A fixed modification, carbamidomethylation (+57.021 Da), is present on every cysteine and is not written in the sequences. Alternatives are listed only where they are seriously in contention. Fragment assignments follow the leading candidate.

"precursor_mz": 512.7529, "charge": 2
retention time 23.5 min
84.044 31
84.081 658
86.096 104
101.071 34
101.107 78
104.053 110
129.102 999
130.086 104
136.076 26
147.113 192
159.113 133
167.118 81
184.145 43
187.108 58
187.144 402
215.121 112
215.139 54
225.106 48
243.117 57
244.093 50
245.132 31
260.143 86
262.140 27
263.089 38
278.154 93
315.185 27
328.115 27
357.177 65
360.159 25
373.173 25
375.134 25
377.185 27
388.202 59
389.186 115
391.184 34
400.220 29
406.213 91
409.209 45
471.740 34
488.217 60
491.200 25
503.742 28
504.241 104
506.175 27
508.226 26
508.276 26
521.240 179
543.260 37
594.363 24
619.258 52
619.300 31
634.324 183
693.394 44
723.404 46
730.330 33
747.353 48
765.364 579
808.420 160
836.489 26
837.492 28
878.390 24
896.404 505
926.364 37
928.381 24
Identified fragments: [(147.113, "y1 +K"), (278.154, "y2 +M"), (406.213, "y3 +Q"), (521.240, "y4 +D"), (634.324, "y5 +I"), (765.364, "y6 +M"), (896.404, "y7 +M"), (260.143, "b2 +KM"), (391.184, "b3 +M"), (619.300, "b5 +ID"), (747.353, "b6 +Q"), (878.390, "b7 +M"), (129.102, "y1-H2O"), (130.086, "y1-NH3"), (388.202, "y3-H2O"), (389.186, "y3-NH3"), (243.117, "b2-NH3"), (373.173, "b3-H2O"), (730.330, "b6-NH3"), (101.107, "a1"), (504.241, "p-NH3(2+)"), (244.093, "DQ internal"), (245.132, "MI internal"), (263.089, "MM internal"), (357.177, "IDQ internal"), (360.159, "MID internal"), (375.134, "DQM internal"), (488.217, "MIDQ internal"), (491.200, "MMID internal"), (84.044, "imm. Q-NH3"), (84.081, "imm. K-NH3"), (86.096, "imm. L/I"), (101.071, "imm. Q"), (104.053, "imm. M")]
Peptide call: KMMIDQMK
Assignment confidence: almost certain, 99%
Other possibilities: -
Modifications: none; Elemental formula: C42H77N11O12S3; Precursor mass error: -0.3 ppm; Share of listed intensity explained: 73%; Observed mass: 1023.491 Da

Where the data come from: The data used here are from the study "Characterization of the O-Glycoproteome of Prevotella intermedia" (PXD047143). Species sampled: Prevotella intermedia ATCC 25611 = DSM 20706. Conditions of this sample: strain: ATCC 25611. The digestion used trypsin. The mass spectrometer used for acquisition was Orbitrap Fusion Lumos.